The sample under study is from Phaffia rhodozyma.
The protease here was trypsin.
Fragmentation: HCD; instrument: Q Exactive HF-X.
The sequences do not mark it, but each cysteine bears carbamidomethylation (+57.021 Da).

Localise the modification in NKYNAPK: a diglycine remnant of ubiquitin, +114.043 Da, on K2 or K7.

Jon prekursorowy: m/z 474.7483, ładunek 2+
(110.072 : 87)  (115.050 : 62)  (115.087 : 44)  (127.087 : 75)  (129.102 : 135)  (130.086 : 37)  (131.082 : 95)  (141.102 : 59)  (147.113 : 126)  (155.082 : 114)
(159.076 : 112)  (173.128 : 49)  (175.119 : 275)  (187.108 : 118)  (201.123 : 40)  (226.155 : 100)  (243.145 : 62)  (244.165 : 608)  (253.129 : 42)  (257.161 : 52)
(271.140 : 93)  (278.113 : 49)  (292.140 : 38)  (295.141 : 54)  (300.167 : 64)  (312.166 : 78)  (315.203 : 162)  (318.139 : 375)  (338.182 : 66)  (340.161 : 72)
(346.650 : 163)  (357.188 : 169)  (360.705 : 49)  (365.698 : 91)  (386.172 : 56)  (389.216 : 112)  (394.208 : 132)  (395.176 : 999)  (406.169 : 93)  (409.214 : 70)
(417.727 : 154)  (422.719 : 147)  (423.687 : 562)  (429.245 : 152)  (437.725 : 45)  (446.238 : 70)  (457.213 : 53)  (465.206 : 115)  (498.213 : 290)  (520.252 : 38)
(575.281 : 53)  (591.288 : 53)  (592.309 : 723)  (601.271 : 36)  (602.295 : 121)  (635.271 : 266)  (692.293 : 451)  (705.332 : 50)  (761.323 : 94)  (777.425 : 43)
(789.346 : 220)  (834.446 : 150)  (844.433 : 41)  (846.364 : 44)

K2 carries the modification: NK(+114.04)YNAPK. Ion(s) y2 at 244.165, b2 at 357.188 and y5 at 592.309: match for K2, no match for K7.

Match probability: 99%
Annotated peaks:
y1-H2O 129.102
y1-NH3 130.086
y1 147.113
y2-H2O 226.155
y2 244.165
y3 315.203
b2-NH3 340.161
b2 357.188
y6-NH3++ 409.214
y6++ 417.727
y4 429.245
b3 520.252
y5-NH3 575.281
int K(+114.04)YNA 591.288
y5 592.309
b5 705.332
y6 834.446
Probably co-isolated: TGPGHCYR/2 at m/z 474.21, with b2 159.076, y1 175.119, y2 338.182, y3 498.213, y4 635.271, y5 692.293, y6 789.346, y7 846.364